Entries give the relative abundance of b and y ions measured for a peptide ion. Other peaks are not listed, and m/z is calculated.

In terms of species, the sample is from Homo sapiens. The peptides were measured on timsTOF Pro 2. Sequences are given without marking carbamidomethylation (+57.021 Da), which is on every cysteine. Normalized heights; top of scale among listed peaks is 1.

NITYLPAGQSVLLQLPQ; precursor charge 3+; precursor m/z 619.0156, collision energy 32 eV
1144.600  0.434 <b11>; 1045.531  0.698 <b10>; 605.329  0.545 <b5>; 357.213  0.804 <y3>; 244.129  1.000 <y2>

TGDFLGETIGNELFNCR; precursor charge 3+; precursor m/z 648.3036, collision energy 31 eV
1009.452  0.468 <y8>; 952.431  0.478 <y7>; 709.345  0.562 <y5>; 612.296  1.000 <y10^2>; 596.261  0.138 <y4>; 534.256  0.384 <b5>;
449.193  0.675 <y3>

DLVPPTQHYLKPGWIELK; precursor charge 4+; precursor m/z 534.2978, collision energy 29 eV
855.472  0.639 <y14^2>; 842.477  0.344 <y7>; 806.946  0.929 <y13^2>; 745.424  1.000 <y6>; 688.403  0.503 <y5>; 502.324  0.568 <y4>;
421.742  0.798 <y7^2>; 389.239  0.705 <y3>

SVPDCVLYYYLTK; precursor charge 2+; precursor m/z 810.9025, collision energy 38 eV
1434.697  0.518 <y11>; 1222.618  0.534 <y9>; 1062.587  0.668 <y8>; 963.519  0.238 <y7>; 850.435  0.523 <y6>; 687.371  1.000 <y5>;
658.286  0.415 <b6>; 524.308  0.782 <y4>; 361.245  0.560 <y3>; 248.160  0.663 <y2>

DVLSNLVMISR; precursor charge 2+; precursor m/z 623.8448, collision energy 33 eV
1032.587  0.563 <y9>; 919.503  0.982 <y8>; 832.471  0.369 <y7>; 718.428  0.536 <y6>; 642.346  0.459 <b6>; 605.344  0.685 <y5>;
529.262  0.464 <b5>; 506.276  0.514 <y4>; 375.235  0.631 <y3>; 328.187  1.000 <b3>; 262.151  0.604 <y2>; 215.103  0.788 <b2>

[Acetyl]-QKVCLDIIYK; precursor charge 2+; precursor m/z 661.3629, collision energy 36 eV
924.486  0.968 <y7>; 899.466  0.652 <b7>; 786.381  1.000 <b6>; 558.270  0.797 <b4>; 536.344  0.494 <y4>; 423.260  0.437 <y3>;
310.176  0.766 <y2>

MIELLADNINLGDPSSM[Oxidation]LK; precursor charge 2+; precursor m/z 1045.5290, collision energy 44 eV
1419.678  0.387 <y13>; 1240.661  0.491 <b11>; 1077.525  0.609 <y10>; 1013.534  0.330 <b9>; 963.482  0.378 <y9>; 900.450  0.387 <b8>;
850.398  0.635 <y8>; 793.376  0.448 <y7>; 786.407  0.596 <b7>; 678.349  0.430 <y6>; 671.380  0.896 <b6>; 600.343  0.600 <b5>;
487.258  1.000 <b4>; 374.174  0.300 <b3>

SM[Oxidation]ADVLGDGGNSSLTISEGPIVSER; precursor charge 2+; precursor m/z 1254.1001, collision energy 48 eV
1300.711  0.842 <y12>; 1207.490  0.332 <b13>; 1187.627  0.446 <y11>; 1120.458  0.549 <b12>; 1033.426  0.620 <b11>; 973.495  0.266 <y9>;
886.463  0.663 <y8>; 805.340  0.576 <b8>; 757.420  0.505 <y7>; 690.313  0.299 <b7>; 633.291  0.516 <b6>; 520.207  0.723 <b5>;
490.262  1.000 <y4>; 421.139  0.473 <b4>; 391.194  0.571 <y3>

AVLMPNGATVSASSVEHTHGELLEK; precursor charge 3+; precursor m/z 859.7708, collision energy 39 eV
1082.037  0.840 <y21^2>; 1033.511  0.781 <y20^2>; 861.936  0.065 <y16^2>; 812.402  0.994 <y15^2>; 768.886  0.704 <y14^2>; 754.392  0.456 <b8>;
683.354  0.225 <b7>; 532.280  0.598 <y9^2>; 415.237  0.876 <b4>; 284.197  1.000 <b3>

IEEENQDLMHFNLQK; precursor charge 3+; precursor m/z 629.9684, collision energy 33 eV
1239.531  0.343 <b10>; 1145.577  0.226 <y9>; 1030.550  0.292 <y8>; 917.466  0.296 <y7>; 887.907  0.443 <y14^2>; 823.386  0.849 <y13^2>;
786.426  0.226 <y6>; 758.864  0.220 <y12^2>; 694.343  0.399 <y11^2>; 649.367  0.292 <y5>; 637.322  0.041 <y10^2>; 573.292  0.374 <y9^2>;
515.779  0.459 <y8^2>; 502.298  0.481 <y4>; 501.219  0.425 <b4>; 388.255  0.459 <y3>; 372.177  1.000 <b3>; 243.134  0.403 <b2>

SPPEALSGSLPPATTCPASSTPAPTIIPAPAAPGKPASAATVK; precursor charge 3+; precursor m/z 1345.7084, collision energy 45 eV
1151.144  1.000 <y25^2>; 1026.594  0.694 <y11>; 939.478  0.683 <b10>; 826.394  0.461 <b9>; 717.409  0.672 <y16^2>; 682.341  0.700 <b7>;
633.364  0.539 <y14^2>; 595.309  0.417 <b6>

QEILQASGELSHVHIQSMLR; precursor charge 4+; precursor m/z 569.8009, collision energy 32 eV
1207.636  0.838 <y10>; 983.545  0.480 <y8>; 896.960  0.925 <y16^2>; 884.477  0.595 <y7>; 797.412  0.503 <y14^2>; 770.404  0.584 <b7>;
753.896  0.543 <y13^2>; 747.418  0.850 <y6>; 725.385  1.000 <y12^2>; 660.864  0.682 <y11^2>; 634.334  0.711 <y5>; 604.322  0.561 <y10^2>;
560.806  0.642 <y9^2>; 484.277  0.965 <b4>; 371.193  0.896 <b3>